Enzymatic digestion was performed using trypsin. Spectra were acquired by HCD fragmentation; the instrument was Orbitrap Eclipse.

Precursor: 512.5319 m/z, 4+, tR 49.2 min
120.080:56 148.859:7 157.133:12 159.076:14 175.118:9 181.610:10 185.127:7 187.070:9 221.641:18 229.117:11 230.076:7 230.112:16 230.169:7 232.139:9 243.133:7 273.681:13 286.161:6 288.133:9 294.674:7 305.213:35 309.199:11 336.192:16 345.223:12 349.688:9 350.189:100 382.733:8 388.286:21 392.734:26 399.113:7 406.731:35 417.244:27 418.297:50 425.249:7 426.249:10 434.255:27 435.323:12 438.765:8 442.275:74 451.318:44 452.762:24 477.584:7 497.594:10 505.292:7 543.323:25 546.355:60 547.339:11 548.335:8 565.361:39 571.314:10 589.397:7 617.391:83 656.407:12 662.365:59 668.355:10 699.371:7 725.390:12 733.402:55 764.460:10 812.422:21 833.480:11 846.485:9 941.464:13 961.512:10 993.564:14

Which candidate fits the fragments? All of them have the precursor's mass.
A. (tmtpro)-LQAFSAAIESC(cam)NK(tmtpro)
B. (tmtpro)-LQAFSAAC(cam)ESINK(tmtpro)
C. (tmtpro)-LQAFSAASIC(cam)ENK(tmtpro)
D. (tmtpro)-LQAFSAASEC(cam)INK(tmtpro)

A

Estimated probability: 99%
Peak assignments: 120.080: Imm-F, 230.112: int. SAA, 305.213: tag ion, 418.297: b1, 451.318: y1, 546.355: b2, 548.335: y2-17, 565.361: y2, 589.397: a3, 617.391: b3, 725.390: y3, 764.460: b4, 812.422: y4, 833.480: b5-18, 941.464: y5, 993.564: b7